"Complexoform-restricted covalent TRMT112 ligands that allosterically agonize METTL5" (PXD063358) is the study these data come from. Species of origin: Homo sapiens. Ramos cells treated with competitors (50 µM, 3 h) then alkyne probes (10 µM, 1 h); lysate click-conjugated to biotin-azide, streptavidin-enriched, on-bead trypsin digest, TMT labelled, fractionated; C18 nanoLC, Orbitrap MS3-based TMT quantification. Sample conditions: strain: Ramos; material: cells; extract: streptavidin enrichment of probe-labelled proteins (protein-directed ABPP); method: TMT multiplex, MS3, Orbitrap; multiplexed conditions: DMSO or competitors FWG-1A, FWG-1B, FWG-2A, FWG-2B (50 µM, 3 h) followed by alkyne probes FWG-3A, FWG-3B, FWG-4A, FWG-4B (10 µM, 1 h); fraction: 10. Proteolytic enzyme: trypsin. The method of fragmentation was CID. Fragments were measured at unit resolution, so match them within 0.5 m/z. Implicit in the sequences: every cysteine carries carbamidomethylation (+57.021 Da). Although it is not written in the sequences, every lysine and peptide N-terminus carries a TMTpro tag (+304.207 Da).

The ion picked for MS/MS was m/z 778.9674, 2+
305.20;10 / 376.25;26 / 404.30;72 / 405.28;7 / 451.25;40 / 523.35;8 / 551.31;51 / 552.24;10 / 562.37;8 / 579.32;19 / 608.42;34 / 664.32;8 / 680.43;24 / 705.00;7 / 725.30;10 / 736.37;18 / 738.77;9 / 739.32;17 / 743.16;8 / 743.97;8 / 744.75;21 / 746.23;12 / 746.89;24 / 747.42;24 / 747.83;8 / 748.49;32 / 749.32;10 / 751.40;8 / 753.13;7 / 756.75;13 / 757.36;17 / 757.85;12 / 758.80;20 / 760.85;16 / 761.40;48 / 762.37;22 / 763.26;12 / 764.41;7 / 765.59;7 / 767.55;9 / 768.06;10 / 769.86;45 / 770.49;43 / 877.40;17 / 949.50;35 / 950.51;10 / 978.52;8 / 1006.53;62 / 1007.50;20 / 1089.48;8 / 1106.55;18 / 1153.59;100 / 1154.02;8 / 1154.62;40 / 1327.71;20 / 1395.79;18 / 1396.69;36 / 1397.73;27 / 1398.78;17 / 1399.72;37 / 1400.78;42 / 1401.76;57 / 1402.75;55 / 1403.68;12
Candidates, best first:
- VFGPATTQK | very high
PTMs: only the fixed ones
Molecular formula: C59[13C]14H119N13[15N]4O19
Theoretical neutral mass: 1555.9219 Da
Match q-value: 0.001
From protein: Kinesin-like protein KIF20B (KIF20B, Q96Q89)
Taxon: Homo sapiens
Residues the ladder does not order: P4-T6
Assigned peaks: 1153.59 -> y8; 404.30 -> b1; 1006.53 -> y7; 551.31 -> b2; 769.86 -> parent-H2O++; 451.25 -> y1; 949.50 -> y6; 608.42 -> b3; 376.25 -> a1; 680.43 -> y3; 1007.50 -> y7 isotope; 579.32 -> y2; 1106.55 -> b8; 877.40 -> b6; 552.24 -> b2 isotope; 950.51 -> y6 isotope; 562.37 -> y2-NH3; 523.35 -> a2; 1089.48 -> b8-NH3; 978.52 -> b7; 405.28 -> b1 isotope